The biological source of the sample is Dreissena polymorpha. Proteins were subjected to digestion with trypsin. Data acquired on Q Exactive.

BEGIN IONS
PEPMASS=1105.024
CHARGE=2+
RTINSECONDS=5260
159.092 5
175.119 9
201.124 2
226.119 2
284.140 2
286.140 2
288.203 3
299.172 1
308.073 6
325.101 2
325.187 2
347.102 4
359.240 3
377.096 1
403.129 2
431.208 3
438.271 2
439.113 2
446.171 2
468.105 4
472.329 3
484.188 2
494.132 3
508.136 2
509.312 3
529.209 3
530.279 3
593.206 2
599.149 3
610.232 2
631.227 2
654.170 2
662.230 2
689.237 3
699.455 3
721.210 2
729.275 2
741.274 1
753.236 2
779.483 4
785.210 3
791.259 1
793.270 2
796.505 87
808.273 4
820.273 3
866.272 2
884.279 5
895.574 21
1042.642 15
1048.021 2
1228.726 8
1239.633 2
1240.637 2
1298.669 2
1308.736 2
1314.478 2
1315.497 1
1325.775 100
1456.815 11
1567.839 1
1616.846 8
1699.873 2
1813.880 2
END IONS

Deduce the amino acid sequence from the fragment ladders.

The uncharged mass of the precursor at m/z 1105.024 (2+) is 2208.033 Da.

y series, C-terminal residue first, counted from water plus a proton (19.018):
y1 175.119: +156.101 = R
y2 288.203: +113.084 = L/I
y3 359.240: +71.037 = A
y4 472.329: +113.089 = L/I
y(n) 699.455: +227.126 = a gap (could be A + R, or L/I + N, or Q + V, in either order)
y(n) 796.505: +97.050 = P
y(n) 895.574: +99.069 = V
y(n) 1042.642: +147.068 = F
y(n) 1228.726: +186.084 = W
y(n) 1325.775: +97.049 = P
y(n) 1456.815: +131.040 = M
y(n) 1616.846: +160.031 = C(+57.02)
MH+ minus the last y ion: 592.19 = a gap, not read here

b fragments, read from the N-terminus, starting with one proton (1.007):
b(n) 286.140: +285.133 = a gap (could be E + R, or V + W, in either order)
b(n) 446.171: +160.031 = C(+57.02)
b(n) 593.206: +147.035 = M(+15.99)
b(n) 753.236: +160.030 = C(+57.02)
b(n) 884.279: +131.043 = M
b(n) 1314.478: +430.199 = a gap, not read here

From these steps alone: [285.133 Da]C(+57.02)M(+15.99)C(+57.02)MPWFVP[227.126 Da]LALR. Read L as L or I.

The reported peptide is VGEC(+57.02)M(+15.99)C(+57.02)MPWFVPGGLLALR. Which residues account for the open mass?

285.133 = VGE (calculated 285.132)
227.126 = GGL (calculated 227.127)
Calculated mass 2208.035 Da; observed 2208.033 Da.

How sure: firm, 99%
Labelled peaks:
175.119 y1
288.203 y2
359.240 y3
472.329 y4
699.455 y7
796.505 y8
895.574 y9
1042.642 y10
1228.726 y11
1325.775 y12
1456.815 y13
1616.846 y14
286.140 b3
446.171 b4
593.206 b5
753.236 b6
884.279 b7
1314.478 b10
779.483 y8-NH3
1308.736 y12-NH3
1699.873 y15-CH4SO
529.209 b5-CH4SO
689.237 b6-CH4SO
866.272 b7-H2O
284.140 internal PW
308.073 internal C(+57.02)M(+15.99)
325.187 internal PGGL
347.102 internal GEC(+57.02)
431.208 internal PWF
438.271 internal PGGLL
439.113 internal M(+15.99)C(+57.02)M
468.105 internal C(+57.02)M(+15.99)C(+57.02)
509.312 internal PGGLLA
530.279 internal PWFV
599.149 internal C(+57.02)M(+15.99)C(+57.02)M
159.092 Imm-W